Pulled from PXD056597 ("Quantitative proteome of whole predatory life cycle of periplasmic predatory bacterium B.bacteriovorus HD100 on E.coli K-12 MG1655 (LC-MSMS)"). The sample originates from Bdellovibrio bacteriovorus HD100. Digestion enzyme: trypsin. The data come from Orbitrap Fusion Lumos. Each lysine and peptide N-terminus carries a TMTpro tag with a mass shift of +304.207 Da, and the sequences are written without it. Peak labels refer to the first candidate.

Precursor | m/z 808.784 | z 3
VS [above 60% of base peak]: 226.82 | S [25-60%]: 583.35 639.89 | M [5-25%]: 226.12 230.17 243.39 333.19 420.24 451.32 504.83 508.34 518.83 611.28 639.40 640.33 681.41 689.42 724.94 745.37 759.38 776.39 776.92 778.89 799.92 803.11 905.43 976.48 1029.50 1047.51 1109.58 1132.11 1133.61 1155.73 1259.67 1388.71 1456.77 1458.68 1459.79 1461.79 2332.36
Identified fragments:
- y3, 333.19
- y7, 776.39
- y8, 905.43
- y9, 976.48
- y10, 1047.51
- y12, 1259.67
- y13, 1388.71
- b4^2, 518.83
- b5^2, 583.35
- b6^2, 639.89
- b7^2, 689.42
- b8^2, 724.94
- y10-18, 1029.50
- parent-17^3, 803.11
Putative peptide: KNNAELVAAEQSLDSAR
Chance of being right: 99%
Next best: none close
Modified residues: only the fixed ones; Molecular formula: C90[13C]14H176N26[15N]4O35; Backbone bonds with an ion: 8 of 16; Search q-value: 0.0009; From protein: FusA/NodT family protein (Bd0707, Q6MPY1); Protein positions: 46-62; Organism: Bdellovibrio bacteriovorus